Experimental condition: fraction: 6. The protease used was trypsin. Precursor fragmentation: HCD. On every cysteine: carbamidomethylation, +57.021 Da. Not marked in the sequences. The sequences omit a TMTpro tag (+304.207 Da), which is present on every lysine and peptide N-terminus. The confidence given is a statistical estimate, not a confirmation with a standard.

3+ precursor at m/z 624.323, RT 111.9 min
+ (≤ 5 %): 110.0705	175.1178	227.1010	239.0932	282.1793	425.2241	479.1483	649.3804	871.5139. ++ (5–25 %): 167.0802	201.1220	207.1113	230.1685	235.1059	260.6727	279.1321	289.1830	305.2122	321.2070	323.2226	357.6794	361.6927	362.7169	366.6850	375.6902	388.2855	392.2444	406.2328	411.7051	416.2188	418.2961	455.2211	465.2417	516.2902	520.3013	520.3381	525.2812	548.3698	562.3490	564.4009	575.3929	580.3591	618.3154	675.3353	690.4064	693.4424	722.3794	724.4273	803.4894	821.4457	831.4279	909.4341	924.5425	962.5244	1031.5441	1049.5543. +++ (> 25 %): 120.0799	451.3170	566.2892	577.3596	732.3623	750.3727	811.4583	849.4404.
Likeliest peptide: CTPSVISFGS(ph)K
Probability: 0.99
Elemental formula: C67[13C]14H134N15[15N]4O26PS
Fragment annotation: 577.36: y3-H3PO4, 849.44: b5, 451.32: y1, 750.37: b4, 811.46: y5-H3PO4, 732.36: b4-H2O, 120.08: imm F, 566.29: b2, 207.11: internal-SF-CO, 305.21: cleaved tag, 962.52: b6, 724.43: y4-H3PO4, 520.34: y2-H3PO4, 362.72: y4-H3PO4++, 1031.54: b7-H2O, 465.24: b1, 289.18: y3-H3PO4++, 831.43: b5-H2O, 821.45: a5, 675.34: y3, 909.43: y5, 235.11: internal-SF, 1049.55: b7, 411.71: y4++, 406.23: y5-H3PO4++, 260.67: y2-H3PO4++, 618.32: y2, 722.38: a4, 201.12: internal-IS, 455.22: y5++, 924.54: y6-H3PO4